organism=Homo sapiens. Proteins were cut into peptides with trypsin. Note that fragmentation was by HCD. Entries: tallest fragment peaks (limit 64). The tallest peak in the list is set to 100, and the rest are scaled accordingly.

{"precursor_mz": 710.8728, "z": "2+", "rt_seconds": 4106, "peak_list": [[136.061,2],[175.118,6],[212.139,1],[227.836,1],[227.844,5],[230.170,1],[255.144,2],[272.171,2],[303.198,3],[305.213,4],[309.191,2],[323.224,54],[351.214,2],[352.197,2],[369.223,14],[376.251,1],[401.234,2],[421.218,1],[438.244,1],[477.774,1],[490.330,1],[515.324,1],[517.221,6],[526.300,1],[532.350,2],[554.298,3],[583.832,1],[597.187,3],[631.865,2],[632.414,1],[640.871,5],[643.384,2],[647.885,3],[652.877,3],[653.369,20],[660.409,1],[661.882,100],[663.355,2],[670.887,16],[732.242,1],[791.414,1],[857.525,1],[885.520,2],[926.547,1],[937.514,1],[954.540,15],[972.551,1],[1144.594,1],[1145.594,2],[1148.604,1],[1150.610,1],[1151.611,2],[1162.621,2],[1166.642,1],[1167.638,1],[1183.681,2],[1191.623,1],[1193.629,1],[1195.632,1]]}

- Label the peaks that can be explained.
  175.118 is y1 +R | 272.171 is y2 +P | 369.223 is y3 +P | 376.251 is b1 +(tmtpro)-A | 532.350 is b2 +R | 660.409 is b3 +Q | 885.520 is b5 +PQ | 255.144 is y2-NH3 | 351.214 is y3-H2O | 352.197 is y3-NH3 | 438.244 is y4-H3PO4 | 663.355 is y6-H3PO4 | 791.414 is y7-H3PO4 | 515.324 is b2-NH3 | 643.384 is b3-NH3 | 954.540 is b6-H3PO4 | 477.774 is b6-H3PO4(2+) | 526.300 is b7-H3PO4(2+) | 632.414 is a3 | 857.525 is a5 | 661.882 is precursor-H3PO4(2+) | 305.213 is intact tag

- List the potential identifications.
  (tmtpro)-ARQPQS(ph)PPR
Estimated probability: 99%

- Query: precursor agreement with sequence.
  The m/z should be 710.8727 in theory, so the error is +0.1 ppm.

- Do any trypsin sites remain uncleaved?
  1 missed: after R2.

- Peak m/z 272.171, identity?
  The ion observed at m/z 272.171 is y2. It represents the last 2 residues (PR), charge 1+.

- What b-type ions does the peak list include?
  b1, b2, b3 and b5.